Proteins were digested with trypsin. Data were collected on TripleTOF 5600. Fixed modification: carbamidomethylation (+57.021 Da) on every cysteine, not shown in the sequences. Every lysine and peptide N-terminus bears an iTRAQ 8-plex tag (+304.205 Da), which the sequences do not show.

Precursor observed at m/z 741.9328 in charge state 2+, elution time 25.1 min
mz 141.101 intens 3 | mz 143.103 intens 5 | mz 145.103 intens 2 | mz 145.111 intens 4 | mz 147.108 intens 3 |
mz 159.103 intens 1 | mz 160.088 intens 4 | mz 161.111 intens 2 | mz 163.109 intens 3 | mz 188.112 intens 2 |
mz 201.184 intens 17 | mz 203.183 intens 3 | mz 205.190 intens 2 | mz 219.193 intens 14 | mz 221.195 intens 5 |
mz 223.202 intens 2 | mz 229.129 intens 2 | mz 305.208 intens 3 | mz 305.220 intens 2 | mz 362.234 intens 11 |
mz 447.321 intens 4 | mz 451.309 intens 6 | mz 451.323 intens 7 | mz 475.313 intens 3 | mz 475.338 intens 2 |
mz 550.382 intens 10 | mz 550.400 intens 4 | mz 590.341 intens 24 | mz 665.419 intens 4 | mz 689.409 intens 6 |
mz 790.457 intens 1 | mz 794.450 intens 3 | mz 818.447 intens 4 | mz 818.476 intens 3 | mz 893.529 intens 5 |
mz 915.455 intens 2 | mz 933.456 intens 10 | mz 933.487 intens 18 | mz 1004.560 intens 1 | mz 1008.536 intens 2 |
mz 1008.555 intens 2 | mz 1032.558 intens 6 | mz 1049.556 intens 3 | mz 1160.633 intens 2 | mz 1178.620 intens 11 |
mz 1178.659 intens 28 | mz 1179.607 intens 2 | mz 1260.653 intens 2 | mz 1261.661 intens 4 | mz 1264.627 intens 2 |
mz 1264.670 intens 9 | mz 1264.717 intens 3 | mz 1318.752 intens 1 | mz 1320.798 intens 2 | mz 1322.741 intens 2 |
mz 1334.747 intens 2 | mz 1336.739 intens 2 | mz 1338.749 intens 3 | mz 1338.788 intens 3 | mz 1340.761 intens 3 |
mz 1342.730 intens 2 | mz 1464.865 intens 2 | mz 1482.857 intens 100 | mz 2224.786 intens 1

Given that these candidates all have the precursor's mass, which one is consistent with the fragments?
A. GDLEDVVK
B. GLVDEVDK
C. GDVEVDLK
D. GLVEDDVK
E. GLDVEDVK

It is E, GLDVEDVK.

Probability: 0.99
Matched peaks:
- 451.323: y1
- 550.382: y2
- 665.419: y3
- 794.450: y4
- 893.529: y5
- 1008.555: y6
- 362.234: b1
- 475.313: b2
- 590.341: b3
- 689.409: b4
- 818.447: b5
- 933.487: b6
- 1032.558: b7
- 915.455: b6-H2O
- 447.321: a2
- 790.457: a5
- 1004.560: a7
- 1482.857: parent